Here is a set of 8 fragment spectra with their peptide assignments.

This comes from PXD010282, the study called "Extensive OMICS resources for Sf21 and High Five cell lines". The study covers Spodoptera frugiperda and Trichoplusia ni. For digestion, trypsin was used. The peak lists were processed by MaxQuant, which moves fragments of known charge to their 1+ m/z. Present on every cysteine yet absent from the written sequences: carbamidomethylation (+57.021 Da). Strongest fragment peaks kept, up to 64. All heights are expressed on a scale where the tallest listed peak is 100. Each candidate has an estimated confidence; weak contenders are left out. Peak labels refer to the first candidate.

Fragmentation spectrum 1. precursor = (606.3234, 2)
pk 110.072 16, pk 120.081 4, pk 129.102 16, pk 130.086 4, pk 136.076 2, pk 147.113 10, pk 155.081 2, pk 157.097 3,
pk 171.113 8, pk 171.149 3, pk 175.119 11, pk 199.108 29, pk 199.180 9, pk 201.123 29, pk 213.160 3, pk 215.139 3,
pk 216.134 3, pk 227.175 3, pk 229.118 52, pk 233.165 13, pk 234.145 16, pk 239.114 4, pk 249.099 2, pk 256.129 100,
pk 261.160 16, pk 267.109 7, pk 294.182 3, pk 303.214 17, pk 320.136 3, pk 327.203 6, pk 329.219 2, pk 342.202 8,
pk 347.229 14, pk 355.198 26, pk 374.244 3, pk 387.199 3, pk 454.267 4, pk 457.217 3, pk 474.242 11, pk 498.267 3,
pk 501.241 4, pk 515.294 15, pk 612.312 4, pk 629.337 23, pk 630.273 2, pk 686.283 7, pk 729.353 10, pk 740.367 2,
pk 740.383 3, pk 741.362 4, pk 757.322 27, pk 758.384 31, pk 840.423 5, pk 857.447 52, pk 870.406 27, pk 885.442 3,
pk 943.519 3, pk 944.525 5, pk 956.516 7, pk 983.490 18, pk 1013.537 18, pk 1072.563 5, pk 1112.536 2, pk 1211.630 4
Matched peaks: y1 +K at 147.113; y2 +R at 303.214; y4 +PD at 515.294; y5 +N at 629.337; y6 +E at 758.384; y7 +V at 857.447; y8 +V at 956.516; y9 +G at 1013.537; b2 +(+27.99)-AV at 199.108; b3 +G at 256.129; b4 +V at 355.198; b5 +V at 454.267; y1-H2O at 129.102; y1-NH3 at 130.086; y4-NH3 at 498.267; y5-NH3 at 612.312; y6-H2O at 740.367; y7-NH3 at 840.423; a2 at 171.113; a4 at 327.203; p at 1211.630; int(VG) at 157.097; int(VE-CO) at 201.123; int(VE) at 229.118
Peptide call: (+27.99)-AVGVVENPDRK
Posterior probability: 90%
Precursor neutral mass: 1210.632 Da

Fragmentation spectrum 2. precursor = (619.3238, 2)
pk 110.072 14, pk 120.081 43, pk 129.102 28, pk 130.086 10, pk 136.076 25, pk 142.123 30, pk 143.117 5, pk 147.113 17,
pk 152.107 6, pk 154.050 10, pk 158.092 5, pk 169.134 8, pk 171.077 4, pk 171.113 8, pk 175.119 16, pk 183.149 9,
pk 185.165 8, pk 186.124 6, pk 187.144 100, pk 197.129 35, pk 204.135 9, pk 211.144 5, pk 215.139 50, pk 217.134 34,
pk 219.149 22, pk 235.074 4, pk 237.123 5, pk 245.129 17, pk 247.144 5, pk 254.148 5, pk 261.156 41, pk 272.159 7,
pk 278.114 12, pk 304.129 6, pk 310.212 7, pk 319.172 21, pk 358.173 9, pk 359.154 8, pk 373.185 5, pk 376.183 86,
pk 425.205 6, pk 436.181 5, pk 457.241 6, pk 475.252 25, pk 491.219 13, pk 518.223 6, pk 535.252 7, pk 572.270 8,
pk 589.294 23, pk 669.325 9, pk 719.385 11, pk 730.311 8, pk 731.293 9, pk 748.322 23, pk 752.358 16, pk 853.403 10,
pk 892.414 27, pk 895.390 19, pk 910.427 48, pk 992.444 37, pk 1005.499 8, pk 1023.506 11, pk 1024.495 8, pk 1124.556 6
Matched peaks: y1 +K at 147.113; y2 +G at 204.135; y3 +G at 261.156; y4 +N(+0.98) at 376.183; y5 +V at 475.252; y6 +N at 589.294; y7 +Y at 752.358; y8 +T at 853.403; y9 +G at 910.427; y10 +I at 1023.506; y11 +T at 1124.556; b2 +IT at 215.139; y1-H2O at 129.102; y1-NH3 at 130.086; y2-H2O at 186.124; y4-H2O at 358.173; y4-NH3 at 359.154; y6-NH3 at 572.270; y9-H2O at 892.414; y10-H2O at 1005.499; b2-H2O at 197.129; b3-H2O at 310.212; a2 at 187.144; int(IG-CO) at 143.117; int(IG) at 171.113; int(TIG-H2O) at 254.148; int(TIG) at 272.159; int(YN) at 278.114; int(GTYN) at 436.181; imm. Y at 136.076
Peptide call: ITIGTYNVN(+0.98)GGK
Posterior probability: 99%
Precursor neutral mass: 1236.633 Da

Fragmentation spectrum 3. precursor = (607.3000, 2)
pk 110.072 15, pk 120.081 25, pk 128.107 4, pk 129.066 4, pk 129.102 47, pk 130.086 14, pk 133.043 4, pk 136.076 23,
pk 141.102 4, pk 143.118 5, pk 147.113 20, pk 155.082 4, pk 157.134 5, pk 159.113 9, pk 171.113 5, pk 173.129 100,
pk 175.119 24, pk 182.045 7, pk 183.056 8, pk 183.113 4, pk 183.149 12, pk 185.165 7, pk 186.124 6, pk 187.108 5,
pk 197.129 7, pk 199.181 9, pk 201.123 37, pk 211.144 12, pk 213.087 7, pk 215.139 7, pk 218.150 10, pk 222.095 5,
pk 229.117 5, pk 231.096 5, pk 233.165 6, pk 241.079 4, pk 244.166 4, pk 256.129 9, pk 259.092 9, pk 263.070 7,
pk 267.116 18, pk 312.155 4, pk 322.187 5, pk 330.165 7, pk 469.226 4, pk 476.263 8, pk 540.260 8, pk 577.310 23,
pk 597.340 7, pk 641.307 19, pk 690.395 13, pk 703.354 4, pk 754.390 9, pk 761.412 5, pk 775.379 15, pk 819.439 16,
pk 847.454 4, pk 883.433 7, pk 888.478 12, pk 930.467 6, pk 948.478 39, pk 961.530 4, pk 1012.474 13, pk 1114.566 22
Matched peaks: y1 +R at 175.119; y2 +F at 322.187; y3 +M(+15.99) at 469.226; y4 +A at 540.260; y5 +T at 641.307; y6 +I at 754.390; y7 +E at 883.433; y8 +E at 1012.474; b2 +TV at 201.123; b3 +E at 330.165; y4-CH4SO at 476.263; y5-CH4SO at 577.310; y6-CH4SO at 690.395; y7-CH4SO at 819.439; y8-CH4SO at 948.478; b2-H2O at 183.113; b3-H2O at 312.155; a2 at 173.129; imm. F at 120.081
Peptide call: TVEEITAM(+15.99)FR picked at isotope +1
Posterior probability: 99%
Precursor neutral mass: 1212.585 Da (M+1 peak)

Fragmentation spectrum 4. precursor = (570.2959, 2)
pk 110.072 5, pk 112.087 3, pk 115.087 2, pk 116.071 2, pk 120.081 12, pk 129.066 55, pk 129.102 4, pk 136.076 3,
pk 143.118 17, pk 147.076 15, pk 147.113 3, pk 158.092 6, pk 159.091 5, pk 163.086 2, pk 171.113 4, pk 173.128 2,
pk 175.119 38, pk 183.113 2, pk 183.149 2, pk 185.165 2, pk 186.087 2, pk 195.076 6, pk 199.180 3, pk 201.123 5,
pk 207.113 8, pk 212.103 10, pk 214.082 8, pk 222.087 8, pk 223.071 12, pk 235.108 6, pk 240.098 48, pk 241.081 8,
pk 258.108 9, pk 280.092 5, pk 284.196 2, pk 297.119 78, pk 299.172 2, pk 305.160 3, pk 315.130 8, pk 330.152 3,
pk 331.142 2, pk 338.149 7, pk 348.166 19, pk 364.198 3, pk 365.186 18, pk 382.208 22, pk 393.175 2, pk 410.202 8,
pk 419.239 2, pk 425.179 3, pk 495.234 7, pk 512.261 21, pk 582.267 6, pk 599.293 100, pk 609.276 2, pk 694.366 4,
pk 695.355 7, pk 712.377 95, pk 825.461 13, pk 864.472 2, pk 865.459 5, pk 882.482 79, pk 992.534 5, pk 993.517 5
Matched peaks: y1 +R at 175.119; y3 +FW(+3.99) at 512.261; y4 +S at 599.293; y5 +L at 712.377; y6 +L at 825.461; y7 +G at 882.482; b2 +EQ at 258.108; b3 +G at 315.130; y1-NH3 at 158.092; y2-NH3 at 348.166; y3-NH3 at 495.234; y4-NH3 at 582.267; y5-H2O at 694.366; y5-NH3 at 695.355; y7-H2O at 864.472; y7-NH3 at 865.459; y8-H2O at 992.534; y8-NH3 at 993.517; b2-H2O at 240.098; b2-NH3 at 241.081; b3-H2O at 297.119; b4-H2O at 410.202; int(GL-CO) at 143.118; int(GL) at 171.113; int(LS-CO) at 173.128; int(LS-H2O) at 183.113; int(QG) at 186.087; int(LS) at 201.123; int(SF-CO) at 207.113; int(SF) at 235.108; int(GLL) at 284.196; int(QGL) at 299.172; int(FW(+3.99)) at 338.149; int(SFW(+3.99)) at 425.179; imm. R-NH3 at 112.087; imm. F at 120.081; imm. W at 159.091
Peptide call: EQGLLSFW(+3.99)R
Posterior probability: 90%
Precursor neutral mass: 1138.577 Da

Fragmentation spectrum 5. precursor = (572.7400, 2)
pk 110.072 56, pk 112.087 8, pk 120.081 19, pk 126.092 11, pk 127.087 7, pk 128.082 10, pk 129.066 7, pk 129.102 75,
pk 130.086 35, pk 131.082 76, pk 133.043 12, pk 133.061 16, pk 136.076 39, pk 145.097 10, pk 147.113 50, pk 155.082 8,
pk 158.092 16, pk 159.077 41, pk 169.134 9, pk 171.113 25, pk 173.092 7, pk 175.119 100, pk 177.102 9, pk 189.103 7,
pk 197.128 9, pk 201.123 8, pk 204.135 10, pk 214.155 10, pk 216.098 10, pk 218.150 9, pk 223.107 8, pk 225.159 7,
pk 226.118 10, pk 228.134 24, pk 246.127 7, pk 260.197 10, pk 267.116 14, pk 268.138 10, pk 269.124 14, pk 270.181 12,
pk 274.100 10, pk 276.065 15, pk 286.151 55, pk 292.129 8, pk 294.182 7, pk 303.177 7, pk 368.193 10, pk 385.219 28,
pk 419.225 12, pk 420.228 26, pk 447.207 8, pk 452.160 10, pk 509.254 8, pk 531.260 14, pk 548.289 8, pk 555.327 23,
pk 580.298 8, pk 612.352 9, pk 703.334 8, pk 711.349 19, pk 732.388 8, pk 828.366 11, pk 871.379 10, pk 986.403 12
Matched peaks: y1 +K at 147.113; y2 +L at 260.197; y3 +C at 420.228; y4 +Q at 548.289; y5 +Y at 711.349; y6 +C at 871.379; y7 +D at 986.403; b2 +SA at 159.077; b3 +D at 274.100; y1-H2O at 129.102; y1-NH3 at 130.086; y4-NH3 at 531.260; a2 at 131.082; int(CYQ) at 452.160; imm. C(cam) at 133.043; imm. Y at 136.076
Peptide call: SADCYQCLK
Posterior probability: 99%
Precursor neutral mass: 1143.465 Da; Peptide ends: one end was not made by the enzyme

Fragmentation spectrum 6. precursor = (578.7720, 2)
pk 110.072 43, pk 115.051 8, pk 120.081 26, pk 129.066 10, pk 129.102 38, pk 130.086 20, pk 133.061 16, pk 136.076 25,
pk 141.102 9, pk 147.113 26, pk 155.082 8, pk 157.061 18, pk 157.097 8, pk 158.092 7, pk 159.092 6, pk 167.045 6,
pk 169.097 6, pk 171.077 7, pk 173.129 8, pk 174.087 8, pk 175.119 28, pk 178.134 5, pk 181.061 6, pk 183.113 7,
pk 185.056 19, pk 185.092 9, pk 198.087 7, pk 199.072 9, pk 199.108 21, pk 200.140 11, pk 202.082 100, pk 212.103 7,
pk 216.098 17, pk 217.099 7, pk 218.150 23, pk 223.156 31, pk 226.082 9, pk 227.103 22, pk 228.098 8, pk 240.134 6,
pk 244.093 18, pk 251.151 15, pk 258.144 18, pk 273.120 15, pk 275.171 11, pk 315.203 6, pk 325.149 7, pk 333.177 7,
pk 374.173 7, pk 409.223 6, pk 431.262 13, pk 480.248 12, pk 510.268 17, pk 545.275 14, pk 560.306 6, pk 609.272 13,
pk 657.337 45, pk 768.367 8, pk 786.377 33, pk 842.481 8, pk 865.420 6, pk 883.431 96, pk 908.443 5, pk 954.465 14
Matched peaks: y1 +R at 175.119; y3 +AY at 409.223; y4 +T at 510.268; y5 +F at 657.337; y6 +E at 786.377; y7 +P at 883.431; y8 +A at 954.465; b2 +SN at 202.082; b3 +A at 273.120; y1-NH3 at 158.092; y6-H2O at 768.367; y7-H2O at 865.420; b2-NH3 at 185.056; a2 at 174.087; int(AP-CO) at 141.102; int(AP) at 169.097; int(PE-CO) at 199.108; int(PE) at 227.103; int(PEF) at 374.173; imm. F at 120.081; imm. Y at 136.076
Peptide call: SNAPEFTAYR picked at isotope +1
Posterior probability: 90%
Protein: Leukocyte receptor cluster member 8 homolog isoform X1 (LOC118272325, A0A9R0EMB3); Precursor neutral mass: 1155.529 Da (M+1 peak)

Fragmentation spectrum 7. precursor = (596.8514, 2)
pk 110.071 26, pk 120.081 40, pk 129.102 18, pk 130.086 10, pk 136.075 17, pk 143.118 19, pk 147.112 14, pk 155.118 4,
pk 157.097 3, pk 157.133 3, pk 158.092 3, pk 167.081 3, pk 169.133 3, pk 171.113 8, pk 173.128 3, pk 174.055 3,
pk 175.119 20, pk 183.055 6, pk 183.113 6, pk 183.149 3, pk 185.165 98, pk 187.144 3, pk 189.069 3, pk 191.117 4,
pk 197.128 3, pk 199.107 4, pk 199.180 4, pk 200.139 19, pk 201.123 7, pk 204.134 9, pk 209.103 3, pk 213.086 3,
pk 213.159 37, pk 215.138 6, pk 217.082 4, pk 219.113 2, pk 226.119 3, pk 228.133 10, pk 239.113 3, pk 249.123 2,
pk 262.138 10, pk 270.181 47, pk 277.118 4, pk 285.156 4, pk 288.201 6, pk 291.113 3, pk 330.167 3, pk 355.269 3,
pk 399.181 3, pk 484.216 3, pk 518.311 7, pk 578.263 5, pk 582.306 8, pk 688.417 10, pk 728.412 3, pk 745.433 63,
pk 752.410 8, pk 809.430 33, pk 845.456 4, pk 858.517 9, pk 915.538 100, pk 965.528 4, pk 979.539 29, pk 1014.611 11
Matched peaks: y1 +R at 175.119; y2 +L at 288.201; y4 +FM(+15.99) at 582.306; y6 +GL at 752.410; y7 +G at 809.430; y9 +GL at 979.539; b2 +IV at 213.159; b3 +G at 270.181; y1-NH3 at 158.092; y4-CH4SO at 518.311; y6-CH4SO at 688.417; y7-CH4SO at 745.433; y8-CH4SO at 858.517; y9-CH4SO at 915.538; y10-CH4SO at 1014.611; a2 at 185.165; int(VG-CO) at 129.102; int(GL-CO) at 143.118; int(VG) at 157.097; int(GL) at 171.113; int(GLG) at 228.133; int(GLGG) at 285.156; imm. F at 120.081
Peptide call: IVGLGGLFM(+15.99)LR picked at isotope +1
Posterior probability: 99%
Precursor neutral mass: 1191.688 Da (M+1 peak)

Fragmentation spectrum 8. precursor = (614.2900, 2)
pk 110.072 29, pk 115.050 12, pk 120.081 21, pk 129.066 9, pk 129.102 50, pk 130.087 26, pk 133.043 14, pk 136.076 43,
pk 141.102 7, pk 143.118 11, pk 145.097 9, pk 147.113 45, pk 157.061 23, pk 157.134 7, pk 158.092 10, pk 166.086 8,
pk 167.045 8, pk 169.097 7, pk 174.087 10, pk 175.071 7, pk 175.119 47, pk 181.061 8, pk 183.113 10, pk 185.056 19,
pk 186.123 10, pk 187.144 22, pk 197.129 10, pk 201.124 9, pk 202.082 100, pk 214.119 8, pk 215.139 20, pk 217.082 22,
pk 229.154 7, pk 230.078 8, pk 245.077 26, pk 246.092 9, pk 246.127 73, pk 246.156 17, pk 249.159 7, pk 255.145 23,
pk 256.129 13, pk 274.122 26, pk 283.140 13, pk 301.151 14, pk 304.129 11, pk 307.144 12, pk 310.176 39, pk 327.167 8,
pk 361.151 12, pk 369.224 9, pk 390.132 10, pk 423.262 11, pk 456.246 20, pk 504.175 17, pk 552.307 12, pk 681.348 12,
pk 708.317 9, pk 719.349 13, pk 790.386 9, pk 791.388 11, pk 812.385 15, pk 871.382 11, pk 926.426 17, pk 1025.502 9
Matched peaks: y1 +K at 147.113; y2 +Y at 310.176; y3 +I at 423.262; y4 +E at 552.307; y5 +E at 681.348; y6 +M at 812.385; y7 +N at 926.426; y8 +V at 1025.502; b2 +SN at 202.082; b3 +V at 301.151; y1-H2O at 129.102; y1-NH3 at 130.087; b2-NH3 at 185.056; b3-H2O at 283.140; a2 at 174.087; int(MEE) at 390.132; int(NMEE) at 504.175; imm. Y at 136.076
Peptide call: SNVNMEEIYK picked at isotope +1
Posterior probability: 99%
Precursor neutral mass: 1226.565 Da (M+1 peak)